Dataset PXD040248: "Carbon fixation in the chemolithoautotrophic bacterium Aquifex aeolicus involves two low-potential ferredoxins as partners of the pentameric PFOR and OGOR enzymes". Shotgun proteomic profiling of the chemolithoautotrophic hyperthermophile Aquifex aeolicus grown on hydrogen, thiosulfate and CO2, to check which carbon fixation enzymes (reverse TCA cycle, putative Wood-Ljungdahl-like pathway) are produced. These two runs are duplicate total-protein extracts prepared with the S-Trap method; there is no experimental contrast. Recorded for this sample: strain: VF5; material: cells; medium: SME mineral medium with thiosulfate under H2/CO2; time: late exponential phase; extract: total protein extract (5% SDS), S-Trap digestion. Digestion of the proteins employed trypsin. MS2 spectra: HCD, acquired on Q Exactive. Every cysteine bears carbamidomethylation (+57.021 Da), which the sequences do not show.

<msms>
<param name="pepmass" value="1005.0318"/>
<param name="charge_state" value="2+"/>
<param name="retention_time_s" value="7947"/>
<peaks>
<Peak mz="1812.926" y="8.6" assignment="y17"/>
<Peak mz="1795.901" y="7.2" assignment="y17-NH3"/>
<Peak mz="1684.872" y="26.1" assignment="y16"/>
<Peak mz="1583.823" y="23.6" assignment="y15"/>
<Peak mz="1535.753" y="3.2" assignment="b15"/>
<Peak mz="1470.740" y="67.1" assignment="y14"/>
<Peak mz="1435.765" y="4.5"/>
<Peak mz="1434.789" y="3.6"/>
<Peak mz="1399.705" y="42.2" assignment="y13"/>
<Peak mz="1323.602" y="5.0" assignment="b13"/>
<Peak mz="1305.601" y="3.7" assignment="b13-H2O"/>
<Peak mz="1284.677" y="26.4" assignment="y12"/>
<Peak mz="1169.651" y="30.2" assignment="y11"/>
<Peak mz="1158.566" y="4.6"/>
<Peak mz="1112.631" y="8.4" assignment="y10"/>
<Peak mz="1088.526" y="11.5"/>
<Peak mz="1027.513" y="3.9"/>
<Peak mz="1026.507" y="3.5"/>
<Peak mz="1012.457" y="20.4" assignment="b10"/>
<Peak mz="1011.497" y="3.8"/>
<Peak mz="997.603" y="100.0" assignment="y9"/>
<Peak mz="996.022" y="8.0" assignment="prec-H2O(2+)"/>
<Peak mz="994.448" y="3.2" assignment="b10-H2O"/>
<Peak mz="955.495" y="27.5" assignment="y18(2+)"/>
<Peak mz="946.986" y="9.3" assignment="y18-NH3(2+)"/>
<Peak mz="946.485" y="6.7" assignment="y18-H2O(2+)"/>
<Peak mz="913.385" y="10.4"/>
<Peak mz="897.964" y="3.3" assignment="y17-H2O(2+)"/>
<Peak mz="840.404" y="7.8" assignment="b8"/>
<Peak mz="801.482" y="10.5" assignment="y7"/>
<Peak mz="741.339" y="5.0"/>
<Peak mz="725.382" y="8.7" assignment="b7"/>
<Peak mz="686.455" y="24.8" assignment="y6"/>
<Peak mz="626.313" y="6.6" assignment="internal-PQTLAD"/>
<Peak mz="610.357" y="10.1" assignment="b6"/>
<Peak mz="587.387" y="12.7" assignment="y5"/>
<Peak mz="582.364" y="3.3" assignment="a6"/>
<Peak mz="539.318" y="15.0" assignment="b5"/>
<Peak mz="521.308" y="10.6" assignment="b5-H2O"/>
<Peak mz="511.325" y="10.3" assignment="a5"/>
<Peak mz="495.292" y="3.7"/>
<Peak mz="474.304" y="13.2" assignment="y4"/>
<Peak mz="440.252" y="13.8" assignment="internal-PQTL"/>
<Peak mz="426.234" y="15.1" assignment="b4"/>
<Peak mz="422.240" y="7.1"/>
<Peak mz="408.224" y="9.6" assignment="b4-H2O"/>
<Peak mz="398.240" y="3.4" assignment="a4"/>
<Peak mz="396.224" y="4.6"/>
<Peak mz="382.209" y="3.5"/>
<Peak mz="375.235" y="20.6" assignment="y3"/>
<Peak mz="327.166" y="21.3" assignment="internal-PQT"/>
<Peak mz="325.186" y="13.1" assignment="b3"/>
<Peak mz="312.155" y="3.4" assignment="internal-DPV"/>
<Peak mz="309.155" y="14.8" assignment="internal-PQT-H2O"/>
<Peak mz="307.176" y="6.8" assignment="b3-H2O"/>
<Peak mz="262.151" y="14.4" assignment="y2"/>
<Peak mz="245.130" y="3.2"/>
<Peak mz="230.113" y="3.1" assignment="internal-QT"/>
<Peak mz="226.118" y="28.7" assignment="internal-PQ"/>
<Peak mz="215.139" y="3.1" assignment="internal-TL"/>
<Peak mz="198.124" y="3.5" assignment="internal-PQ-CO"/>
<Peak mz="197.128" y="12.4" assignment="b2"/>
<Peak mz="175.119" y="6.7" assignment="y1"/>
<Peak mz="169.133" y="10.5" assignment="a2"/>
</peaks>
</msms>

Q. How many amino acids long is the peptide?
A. The peptide is 19 residues long.

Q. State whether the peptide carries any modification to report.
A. Negative.

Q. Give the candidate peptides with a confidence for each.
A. VPQTLADDGDPVDVLVISR
Reliability: near certain
Not ruled out: nothing close

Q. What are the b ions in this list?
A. b2, b3, b4, b5, b6, b7, b8, b10, b13 and b15.

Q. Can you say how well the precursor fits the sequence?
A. The calculated value is m/z 1005.0311, and the resulting error is +0.7 ppm.

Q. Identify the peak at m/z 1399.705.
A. Ion y13 is the peak at m/z 1399.705: the last 13 residues (DDGDPVDVLVISR), charge 1+.

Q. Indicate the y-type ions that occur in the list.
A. y1, y2, y3, y4, y5, y6, y7, y9, y10, y11, y12, y13, y14, y15, y16, y17 and y18.